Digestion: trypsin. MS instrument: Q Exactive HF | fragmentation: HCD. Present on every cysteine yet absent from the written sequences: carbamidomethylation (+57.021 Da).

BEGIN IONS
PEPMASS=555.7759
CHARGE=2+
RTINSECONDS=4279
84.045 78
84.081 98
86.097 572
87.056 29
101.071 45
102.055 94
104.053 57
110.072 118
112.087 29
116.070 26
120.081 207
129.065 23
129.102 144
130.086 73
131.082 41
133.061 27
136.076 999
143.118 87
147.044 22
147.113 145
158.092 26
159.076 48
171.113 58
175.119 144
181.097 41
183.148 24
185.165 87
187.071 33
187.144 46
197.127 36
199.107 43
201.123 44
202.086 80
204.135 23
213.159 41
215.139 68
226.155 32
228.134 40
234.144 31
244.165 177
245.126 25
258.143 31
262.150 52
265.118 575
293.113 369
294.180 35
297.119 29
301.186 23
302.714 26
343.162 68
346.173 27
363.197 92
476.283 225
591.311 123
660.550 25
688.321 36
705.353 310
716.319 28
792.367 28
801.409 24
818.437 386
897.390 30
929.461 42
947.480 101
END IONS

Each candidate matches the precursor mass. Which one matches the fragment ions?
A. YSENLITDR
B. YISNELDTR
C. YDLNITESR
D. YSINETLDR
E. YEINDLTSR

Best fit: E

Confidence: 99%
Fragment matches: [(84.045, "Imm-E-H2O"), (86.097, "Imm-L/I"), (87.056, "Imm-N"), (102.055, "Imm-E"), (112.087, "Imm-R-NH3"), (136.076, "Imm-Y"), (158.092, "y1-NH3"), (175.119, "y1"), (187.144, "int LT-CO"), (197.127, "int LT-H2O"), (215.139, "int LT"), (228.134, "int IN"), (245.126, "y2-NH3"), (262.150, "y2"), (265.118, "a2"), (293.113, "b2"), (343.162, "int IND"), (346.173, "y3-NH3"), (363.197, "y3"), (476.283, "y4"), (591.311, "y5"), (688.321, "y6-NH3"), (705.353, "y6"), (801.409, "y7-NH3"), (818.437, "y7"), (929.461, "y8-H2O"), (947.480, "y8")]